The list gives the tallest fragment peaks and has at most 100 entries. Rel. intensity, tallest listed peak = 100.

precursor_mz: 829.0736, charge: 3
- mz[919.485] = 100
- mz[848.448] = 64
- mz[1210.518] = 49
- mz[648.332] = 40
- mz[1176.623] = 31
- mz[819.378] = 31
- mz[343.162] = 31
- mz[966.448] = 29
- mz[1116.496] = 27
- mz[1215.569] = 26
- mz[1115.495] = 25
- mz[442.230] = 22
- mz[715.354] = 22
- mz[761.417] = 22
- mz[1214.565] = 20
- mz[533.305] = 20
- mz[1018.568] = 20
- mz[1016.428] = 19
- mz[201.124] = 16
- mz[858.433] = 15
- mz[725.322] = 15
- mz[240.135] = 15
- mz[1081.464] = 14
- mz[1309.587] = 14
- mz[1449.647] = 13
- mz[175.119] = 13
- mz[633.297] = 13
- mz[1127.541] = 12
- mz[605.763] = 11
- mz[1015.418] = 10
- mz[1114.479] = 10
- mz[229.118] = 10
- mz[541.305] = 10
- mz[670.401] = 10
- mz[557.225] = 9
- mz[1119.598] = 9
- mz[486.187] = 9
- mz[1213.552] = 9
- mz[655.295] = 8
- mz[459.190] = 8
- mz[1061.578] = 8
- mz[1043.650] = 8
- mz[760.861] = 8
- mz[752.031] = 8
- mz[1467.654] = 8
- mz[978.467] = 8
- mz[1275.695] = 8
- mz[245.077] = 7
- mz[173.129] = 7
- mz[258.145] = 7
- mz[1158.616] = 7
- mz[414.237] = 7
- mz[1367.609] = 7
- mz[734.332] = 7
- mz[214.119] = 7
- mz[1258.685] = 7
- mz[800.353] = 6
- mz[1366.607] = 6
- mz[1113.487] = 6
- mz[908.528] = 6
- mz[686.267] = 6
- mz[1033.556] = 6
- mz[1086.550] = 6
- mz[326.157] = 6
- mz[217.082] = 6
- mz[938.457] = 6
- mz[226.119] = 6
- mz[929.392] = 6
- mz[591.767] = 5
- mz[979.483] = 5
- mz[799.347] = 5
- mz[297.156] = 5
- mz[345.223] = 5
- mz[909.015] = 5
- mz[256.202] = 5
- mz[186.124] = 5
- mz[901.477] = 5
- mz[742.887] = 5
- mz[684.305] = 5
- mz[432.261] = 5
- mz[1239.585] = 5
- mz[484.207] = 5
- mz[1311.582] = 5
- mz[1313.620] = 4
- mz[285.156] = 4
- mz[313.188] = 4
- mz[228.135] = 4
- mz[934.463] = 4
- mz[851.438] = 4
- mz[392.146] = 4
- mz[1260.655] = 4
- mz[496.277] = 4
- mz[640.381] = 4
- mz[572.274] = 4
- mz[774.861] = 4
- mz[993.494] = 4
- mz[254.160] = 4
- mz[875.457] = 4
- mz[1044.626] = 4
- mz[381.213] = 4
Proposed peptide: RPESYWFN(+0.98)EVGTVASIDTSGIR
Probability correct: 99%
Elemental formula: C110H165N29O37; Theoretical neutral mass: 2484.1921 Da; Backbone bonds with an ion: 16 of 21; Observed mass: 2484.199 Da; Order not shown by the fragments: R1-P2, E3-Y5, N8-E9, G20-I21
Peak assignments: {"173.129": "internal TV-CO", "175.119": "y1", "201.124": "internal TV", "217.082": "internal ES", "229.118": "internal EV", "240.135": "internal VGT-H2O", "245.077": "internal N(+0.98)E", "254.160": "b2", "258.145": "internal VGT", "345.223": "y3", "381.213": "y7++", "392.146": "internal FN(+0.98)E", "432.261": "y4", "533.305": "y5", "605.763": "b9++", "633.297": "b5", "648.332": "y6", "655.295": "b10++", "725.322": "b12-H2O++", "734.332": "b12++", "761.417": "y7", "774.861": "b13-H2O++", "819.378": "b6", "848.448": "y8", "901.477": "y9-H2O", "919.485": "y9", "938.457": "a7", "966.448": "b7", "1119.598": "y11", "1158.616": "y12-H2O", "1176.623": "y12", "1210.518": "b9", "1275.695": "y13", "1309.587": "b10", "1366.607": "b11", "1367.609": "b11 isotope", "1449.647": "b12-H2O", "1467.654": "b12"}

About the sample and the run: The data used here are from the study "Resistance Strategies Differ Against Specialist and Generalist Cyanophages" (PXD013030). Conditions of this sample: organism: Synechococcus; treatment: cyanophage infection. The digestion used trypsin. Fragmentation by HCD; spectra measured on Q Exactive.